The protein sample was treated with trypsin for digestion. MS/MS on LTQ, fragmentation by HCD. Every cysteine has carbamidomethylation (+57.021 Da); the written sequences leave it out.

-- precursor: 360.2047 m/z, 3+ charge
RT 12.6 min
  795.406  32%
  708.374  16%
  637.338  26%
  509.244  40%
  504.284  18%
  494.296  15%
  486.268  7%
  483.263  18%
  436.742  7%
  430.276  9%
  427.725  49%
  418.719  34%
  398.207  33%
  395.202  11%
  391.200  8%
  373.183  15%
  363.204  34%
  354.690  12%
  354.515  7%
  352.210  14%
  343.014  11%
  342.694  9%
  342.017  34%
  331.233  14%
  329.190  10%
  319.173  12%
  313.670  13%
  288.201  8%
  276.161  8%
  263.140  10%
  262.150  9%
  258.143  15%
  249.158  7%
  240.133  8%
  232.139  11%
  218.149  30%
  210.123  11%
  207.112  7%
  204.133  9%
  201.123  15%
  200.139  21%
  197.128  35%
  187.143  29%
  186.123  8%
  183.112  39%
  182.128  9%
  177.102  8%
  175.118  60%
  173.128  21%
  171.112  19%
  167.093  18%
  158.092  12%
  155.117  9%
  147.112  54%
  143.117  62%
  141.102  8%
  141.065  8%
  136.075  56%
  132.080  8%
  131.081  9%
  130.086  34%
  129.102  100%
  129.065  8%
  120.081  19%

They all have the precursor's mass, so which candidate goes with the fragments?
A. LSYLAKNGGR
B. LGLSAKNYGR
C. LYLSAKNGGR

LGLSAKNYGR, choice B. b and y ions that find a matching peak: 4 for A, 12 for B and 3 for C.

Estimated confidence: 99%
Ions assigned: 136.075 is Y immonium | 143.117 is a2 | 158.092 is y1-NH3 | 171.112 is b2 | 175.118 is y1 | 232.139 is y2 | 240.133 is GLS-H2O internal | 258.143 is GLS internal | 319.173 is y5^2+ | 354.690 is y6^2+ | 395.202 is y3 | 398.207 is y7^2+ | 483.263 is y9^2+ | 509.244 is y4 | 637.338 is y5 | 708.374 is y6 | 795.406 is y7